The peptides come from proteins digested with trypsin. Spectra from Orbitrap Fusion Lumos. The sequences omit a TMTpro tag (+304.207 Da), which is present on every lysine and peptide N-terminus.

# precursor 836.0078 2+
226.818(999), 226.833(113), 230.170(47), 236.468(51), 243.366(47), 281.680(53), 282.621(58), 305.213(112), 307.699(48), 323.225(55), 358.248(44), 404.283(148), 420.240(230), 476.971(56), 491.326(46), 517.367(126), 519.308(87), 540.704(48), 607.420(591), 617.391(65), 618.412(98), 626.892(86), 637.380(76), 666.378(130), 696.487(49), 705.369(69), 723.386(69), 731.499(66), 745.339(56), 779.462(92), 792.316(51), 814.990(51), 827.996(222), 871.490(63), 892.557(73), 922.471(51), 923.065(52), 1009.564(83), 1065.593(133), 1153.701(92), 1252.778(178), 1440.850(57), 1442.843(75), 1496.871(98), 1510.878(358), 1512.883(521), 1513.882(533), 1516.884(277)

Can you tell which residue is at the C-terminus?
Arginine (R)

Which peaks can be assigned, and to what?
305.213 intact tag
420.240 b1+
519.308 b2+
607.420 y2+
617.391 y8-H2O++
666.378 b3+
779.462 b4+
892.557 y5+

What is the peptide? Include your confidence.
{"DVFLGLDKR": "almost certain, 98%"}

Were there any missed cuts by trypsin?
After K8; 1 in total.

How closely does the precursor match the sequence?
Theoretical m/z 836.0079; mass error -0.1 ppm.

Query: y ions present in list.
y2 and y5.